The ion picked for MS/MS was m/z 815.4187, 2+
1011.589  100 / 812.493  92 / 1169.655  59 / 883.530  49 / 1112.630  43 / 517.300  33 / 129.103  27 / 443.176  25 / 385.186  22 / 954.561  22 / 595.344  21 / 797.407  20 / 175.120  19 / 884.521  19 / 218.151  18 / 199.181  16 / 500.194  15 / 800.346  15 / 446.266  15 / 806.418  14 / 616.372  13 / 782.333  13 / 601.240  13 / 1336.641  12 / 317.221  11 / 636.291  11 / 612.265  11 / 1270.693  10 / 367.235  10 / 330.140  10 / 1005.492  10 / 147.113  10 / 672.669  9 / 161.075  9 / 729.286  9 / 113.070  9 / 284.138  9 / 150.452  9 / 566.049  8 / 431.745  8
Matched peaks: 147.113 is y1 +K; 218.151 is y2 +A; 317.221 is y3 +V; 446.266 is y4 +E; 517.300 is y5 +A; 616.372 is y6 +V; 812.493 is y8 +PV; 883.530 is y9 +A; 954.561 is y10 +A; 1011.589 is y11 +G; 1112.630 is y12 +T; 1169.655 is y13 +G; 1270.693 is y14 +T; 129.103 is y1-H2O; 443.176 is b6-H2O; 500.194 is b7-H2O; 601.240 is b8-H2O; 800.346 is b11-H2O; 161.075 is a2; 806.418 is precursor-H2O 2+; 367.235 is internal APVV; 595.344 is internal PVVAEV
Proposed sequence: GMGGGTGTGAAPVVAEVAK (99%)
Elemental formula: C68H116N20O24S; Monoisotopic mass: 1628.8192 Da; Precursor error: +2.2 ppm; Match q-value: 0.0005; Observed mass: 1628.823 Da; Cleavage: one end was not made by the enzyme

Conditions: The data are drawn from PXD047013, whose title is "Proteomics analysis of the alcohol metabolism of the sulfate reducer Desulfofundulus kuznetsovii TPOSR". The sample was obtained from Desulfofundulus sp. TPOSR. Conditions of this sample: strain: TPOSR (DSM 110707); genome: GCF_011393055.1; material: cells; treatment: lactate (20 mM) as electron donor; time: mid-exponential phase. Peptides were generated by digestion with trypsin. Acquired on Orbitrap Exploris 480 with HCD.